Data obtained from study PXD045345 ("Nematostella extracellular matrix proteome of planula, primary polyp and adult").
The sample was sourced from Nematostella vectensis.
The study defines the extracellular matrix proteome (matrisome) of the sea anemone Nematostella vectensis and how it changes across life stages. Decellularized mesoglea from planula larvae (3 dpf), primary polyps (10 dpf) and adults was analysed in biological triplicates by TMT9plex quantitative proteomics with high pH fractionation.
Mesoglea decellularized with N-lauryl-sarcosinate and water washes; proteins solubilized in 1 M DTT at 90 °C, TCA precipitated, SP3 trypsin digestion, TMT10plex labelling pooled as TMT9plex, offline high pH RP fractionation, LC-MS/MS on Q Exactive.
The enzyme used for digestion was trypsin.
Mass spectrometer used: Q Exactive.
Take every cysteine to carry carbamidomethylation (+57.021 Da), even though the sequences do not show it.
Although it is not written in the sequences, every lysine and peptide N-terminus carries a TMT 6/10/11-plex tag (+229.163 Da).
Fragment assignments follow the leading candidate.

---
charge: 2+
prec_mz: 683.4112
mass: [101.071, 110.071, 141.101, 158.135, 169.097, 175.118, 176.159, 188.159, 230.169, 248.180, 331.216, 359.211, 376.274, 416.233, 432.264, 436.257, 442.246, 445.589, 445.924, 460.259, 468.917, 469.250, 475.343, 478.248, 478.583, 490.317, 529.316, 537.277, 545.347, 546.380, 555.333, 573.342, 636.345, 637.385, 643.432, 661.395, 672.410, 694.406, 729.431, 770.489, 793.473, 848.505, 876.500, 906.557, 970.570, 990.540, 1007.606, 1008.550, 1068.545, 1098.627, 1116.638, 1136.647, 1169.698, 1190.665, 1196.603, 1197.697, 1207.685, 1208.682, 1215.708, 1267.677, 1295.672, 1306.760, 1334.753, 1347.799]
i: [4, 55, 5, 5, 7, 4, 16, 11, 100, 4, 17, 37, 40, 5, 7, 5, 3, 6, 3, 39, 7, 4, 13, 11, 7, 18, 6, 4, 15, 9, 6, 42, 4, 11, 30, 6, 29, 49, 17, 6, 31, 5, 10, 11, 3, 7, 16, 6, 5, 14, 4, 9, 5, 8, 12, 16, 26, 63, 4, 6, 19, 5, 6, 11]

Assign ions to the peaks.
* 376.27 = y1 +K
* 490.32 = y2 +N
* 637.39 = y3 +F
* 694.41 = y4 +G
* 793.47 = y5 +V
* 906.56 = y6 +I
* 1007.61 = y7 +T
* 359.21 = b1 +E
* 460.26 = b2 +T
* 573.34 = b3 +I
* 672.41 = b4 +V
* 729.43 = b5 +G
* 876.50 = b6 +F
* 990.54 = b7 +N
* 442.25 = b2-H2O
* 555.33 = b3-H2O
* 331.22 = a1
* 432.26 = a2
* 545.35 = a3
* 848.51 = a6
* 230.17 = whole tag

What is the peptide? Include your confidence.
ETIVGFNK
Estimated probability: 0.99
Lower-ranked matches: nothing close

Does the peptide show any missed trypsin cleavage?
No site was missed.